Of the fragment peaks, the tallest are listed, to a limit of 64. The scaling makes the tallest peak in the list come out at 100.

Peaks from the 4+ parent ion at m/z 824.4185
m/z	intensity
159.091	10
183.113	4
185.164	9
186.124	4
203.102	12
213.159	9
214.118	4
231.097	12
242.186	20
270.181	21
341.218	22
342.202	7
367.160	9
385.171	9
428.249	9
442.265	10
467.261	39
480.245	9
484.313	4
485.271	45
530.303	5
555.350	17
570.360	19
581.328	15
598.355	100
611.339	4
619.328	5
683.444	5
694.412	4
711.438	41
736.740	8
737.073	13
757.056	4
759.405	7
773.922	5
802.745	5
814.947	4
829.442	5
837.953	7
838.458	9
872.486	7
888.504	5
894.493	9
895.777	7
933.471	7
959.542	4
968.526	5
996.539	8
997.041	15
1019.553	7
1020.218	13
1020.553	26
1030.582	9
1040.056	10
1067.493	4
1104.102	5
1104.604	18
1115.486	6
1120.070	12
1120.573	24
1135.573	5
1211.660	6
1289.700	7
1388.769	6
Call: (pyro)-QTATLIFMHGLGDTGHGWSSALAAIRPPFMK
ID confidence: 90%
PTMs: cyclisation to pyroglutamate on the N-terminus; Elemental formula: C150H228N40O40S2; Monoisotopic mass: 3293.6478 Da; Backbone bonds with an ion: 9 of 30; Precursor neutral mass: 3293.645 Da
Peak annotations:
159.091  W immonium
367.160  b4-H2O
385.171  b4
480.245  b5-H2O
611.339  b6
619.328  y5
757.056  y22 3+
802.745  y23 3+
888.504  y7
959.542  y8
1030.582  y9
1067.493  b21-H2O 2+
1388.769  y13

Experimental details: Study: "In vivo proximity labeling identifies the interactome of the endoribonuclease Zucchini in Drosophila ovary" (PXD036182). Sample species: Drosophila melanogaster. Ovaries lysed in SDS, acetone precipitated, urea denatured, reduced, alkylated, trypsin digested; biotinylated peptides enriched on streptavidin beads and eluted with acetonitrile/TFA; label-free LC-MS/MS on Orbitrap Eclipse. Sample conditions: material: ovary; genotype: transgenic Zucchini-TurboID; treatment: bait: Zucchini-TurboID; extract: streptavidin-enriched biotinylated peptides. Digested with trypsin. The peptide ions were fragmented by HCD; the mass spectrometer was Orbitrap Eclipse.